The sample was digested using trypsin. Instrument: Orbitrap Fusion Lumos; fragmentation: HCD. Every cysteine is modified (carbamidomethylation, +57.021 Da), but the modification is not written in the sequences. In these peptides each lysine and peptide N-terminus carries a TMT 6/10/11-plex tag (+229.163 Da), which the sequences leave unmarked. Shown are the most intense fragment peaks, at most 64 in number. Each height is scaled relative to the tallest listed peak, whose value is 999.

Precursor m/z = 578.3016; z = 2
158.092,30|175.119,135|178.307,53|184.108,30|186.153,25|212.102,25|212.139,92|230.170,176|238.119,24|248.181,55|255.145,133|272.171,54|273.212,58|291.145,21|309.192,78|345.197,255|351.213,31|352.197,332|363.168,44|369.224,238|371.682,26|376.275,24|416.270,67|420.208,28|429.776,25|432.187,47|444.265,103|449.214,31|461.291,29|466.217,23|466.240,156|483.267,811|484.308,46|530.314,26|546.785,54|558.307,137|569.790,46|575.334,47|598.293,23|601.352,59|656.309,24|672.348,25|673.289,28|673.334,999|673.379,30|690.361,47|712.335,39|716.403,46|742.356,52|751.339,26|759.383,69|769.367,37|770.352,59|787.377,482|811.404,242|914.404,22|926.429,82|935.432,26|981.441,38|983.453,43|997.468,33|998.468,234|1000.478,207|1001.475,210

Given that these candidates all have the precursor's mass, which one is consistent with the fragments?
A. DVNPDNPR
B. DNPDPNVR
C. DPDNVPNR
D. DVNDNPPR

DVNDNPPR, option D. Matched b and y ions stand at 8 for A, 3 for B, 3 for C and 12 for D.

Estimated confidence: 99%
What each peak is:
- 175.119: y1
- 272.171: y2
- 369.224: y3
- 483.267: y4
- 598.293: y5
- 712.335: y6
- 811.404: y7
- 345.197: b1
- 444.265: b2
- 558.307: b3
- 673.334: b4
- 787.377: b5
- 158.092: y1-NH3
- 255.145: y2-NH3
- 351.213: y3-H2O
- 352.197: y3-NH3
- 466.240: y4-NH3
- 656.309: b4-NH3
- 769.367: b5-H2O
- 770.352: b5-NH3
- 416.270: a2
- 530.314: a3
- 759.383: a5
- 569.790: prec-NH3^2
- 184.108: int. NP-CO
- 212.102: int. NP
- 230.170: tag ion